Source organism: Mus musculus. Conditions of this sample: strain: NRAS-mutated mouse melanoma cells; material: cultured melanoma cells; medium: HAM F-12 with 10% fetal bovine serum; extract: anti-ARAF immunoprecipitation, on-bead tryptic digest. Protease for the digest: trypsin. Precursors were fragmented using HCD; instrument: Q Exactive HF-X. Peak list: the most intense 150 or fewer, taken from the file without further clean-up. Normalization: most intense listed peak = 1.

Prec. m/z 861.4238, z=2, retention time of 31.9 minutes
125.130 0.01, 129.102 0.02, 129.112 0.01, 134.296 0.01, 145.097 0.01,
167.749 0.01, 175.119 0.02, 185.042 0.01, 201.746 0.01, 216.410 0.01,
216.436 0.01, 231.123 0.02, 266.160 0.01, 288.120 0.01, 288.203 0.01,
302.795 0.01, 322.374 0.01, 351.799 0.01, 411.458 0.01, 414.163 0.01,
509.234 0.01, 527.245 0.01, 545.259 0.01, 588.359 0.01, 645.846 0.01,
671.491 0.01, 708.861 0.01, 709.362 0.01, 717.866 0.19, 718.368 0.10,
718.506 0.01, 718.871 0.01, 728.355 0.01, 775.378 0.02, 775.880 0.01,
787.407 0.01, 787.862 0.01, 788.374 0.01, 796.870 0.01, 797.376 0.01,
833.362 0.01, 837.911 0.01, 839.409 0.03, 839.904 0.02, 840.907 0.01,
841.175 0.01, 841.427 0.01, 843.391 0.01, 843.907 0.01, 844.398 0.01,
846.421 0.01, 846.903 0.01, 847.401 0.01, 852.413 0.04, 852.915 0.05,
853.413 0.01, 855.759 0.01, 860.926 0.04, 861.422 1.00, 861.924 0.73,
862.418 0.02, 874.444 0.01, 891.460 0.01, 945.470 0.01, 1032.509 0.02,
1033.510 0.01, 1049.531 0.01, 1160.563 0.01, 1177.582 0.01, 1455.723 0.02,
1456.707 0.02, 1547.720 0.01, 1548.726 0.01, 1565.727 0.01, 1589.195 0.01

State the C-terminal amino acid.
The residue is arginine (R).

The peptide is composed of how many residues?
Its length is 17 residues.

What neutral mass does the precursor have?
The value is 1720.833 Da, the product of (m/z − 1.00728) and 2.

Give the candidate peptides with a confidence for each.
TADGSLQSASSEGSRLR
Chance of being right: 99%
Not ruled out: none found

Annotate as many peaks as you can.
129.112: imm. R
145.097: a2
175.119: y1
288.120: b3
288.203: y2
414.163: b5-H2O
527.245: b6-H2O
545.259: b6
588.359: y5
645.846: y12++
708.861: y14-H2O++
709.362: y14-NH3++
717.866: y14++
718.368: y14++ isotope
718.871: y14++ 2nd isotope
775.378: y15++
775.880: y15++ isotope
787.407: y7-NH3
852.413: parent-H2O++
852.915: parent-NH3++
853.413: parent-NH3++ isotope
861.422: parent++
861.924: parent++ isotope
862.418: parent++ 2nd isotope
874.444: y8-NH3
891.460: y8
945.470: y9-NH3
1032.509: y10-NH3
1033.510: y10-NH3 isotope
1049.531: y10
1160.563: y11-NH3
1177.582: y11
1547.720: b16
1548.726: b16 isotope

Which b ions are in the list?
b3, b6 and b16.

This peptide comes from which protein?
Fragile X messenger ribonucleoprotein 1 (Fmr1, P35922), residues 572 to 588.

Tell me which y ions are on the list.
y1, y2, y5, y8, y10, y11, y12, y14 and y15.

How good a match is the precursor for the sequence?
From the calculated m/z, 861.4243, an error of -0.6 ppm follows.